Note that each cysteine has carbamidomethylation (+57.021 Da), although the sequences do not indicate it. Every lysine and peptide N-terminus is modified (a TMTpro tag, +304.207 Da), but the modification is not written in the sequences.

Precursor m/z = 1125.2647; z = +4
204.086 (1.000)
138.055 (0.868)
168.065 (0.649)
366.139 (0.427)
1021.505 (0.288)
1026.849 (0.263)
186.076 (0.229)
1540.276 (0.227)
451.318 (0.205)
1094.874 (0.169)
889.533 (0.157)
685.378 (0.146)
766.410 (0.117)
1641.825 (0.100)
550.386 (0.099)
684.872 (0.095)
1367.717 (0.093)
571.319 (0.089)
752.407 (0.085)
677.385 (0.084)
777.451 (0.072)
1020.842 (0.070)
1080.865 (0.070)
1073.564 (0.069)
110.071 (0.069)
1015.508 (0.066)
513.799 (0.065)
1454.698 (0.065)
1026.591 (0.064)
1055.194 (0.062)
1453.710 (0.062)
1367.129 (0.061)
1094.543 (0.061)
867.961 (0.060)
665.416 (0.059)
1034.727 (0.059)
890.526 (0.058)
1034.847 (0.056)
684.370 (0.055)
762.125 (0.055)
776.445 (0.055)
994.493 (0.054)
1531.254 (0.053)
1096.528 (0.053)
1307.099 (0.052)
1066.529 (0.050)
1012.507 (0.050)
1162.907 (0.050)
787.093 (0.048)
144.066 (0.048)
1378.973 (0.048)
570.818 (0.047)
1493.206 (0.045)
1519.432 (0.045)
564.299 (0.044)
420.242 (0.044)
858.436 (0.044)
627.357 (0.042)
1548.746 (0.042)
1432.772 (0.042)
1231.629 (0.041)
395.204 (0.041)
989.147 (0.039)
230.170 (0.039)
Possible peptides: {"DGSIVIHNLDYSDN[Glycan:HexNAc3Hex5]GTFTCDVK": 0.90}
Modified residues: an N-glycan of composition HexNAc3Hex5 on N14 | Matched intensity: 68% | Neutral mass: 4497.030 Da
Annotated peaks:
451.318,y(1)
550.386,y(2)
665.416,y(3)
1073.564,y(6)
1231.629,y(8)
420.242,b(1)
564.299,b(3)
677.385,b(4)
776.445,b(5)
889.533,b(6)
1026.591,b(7)
513.799,b(7)++
570.818,b(8)++
627.357,b(9)++
684.872,b(10)++
766.410,b(11)++
858.436,b(13)-H2O++
994.493,b(16)-H2O++
138.055,ox HexNAc fragment
144.066,ox HexNAc fragment
168.065,ox HexNAc-2H2O
186.076,ox HexNAc-H2O
204.086,ox HexNAc
366.139,ox HexHexNAc
1026.849,Y0+++
1094.543,Y1+++
110.071,imm H
685.378,b(10)++ iso1
1094.874,Y1+++ iso1

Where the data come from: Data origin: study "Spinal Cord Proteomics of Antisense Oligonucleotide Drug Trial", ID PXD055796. The sample was sourced from Homo sapiens. Protein cleavage by trypsin. Fragmentation was carried out by HCD, with Orbitrap Astral as the instrument.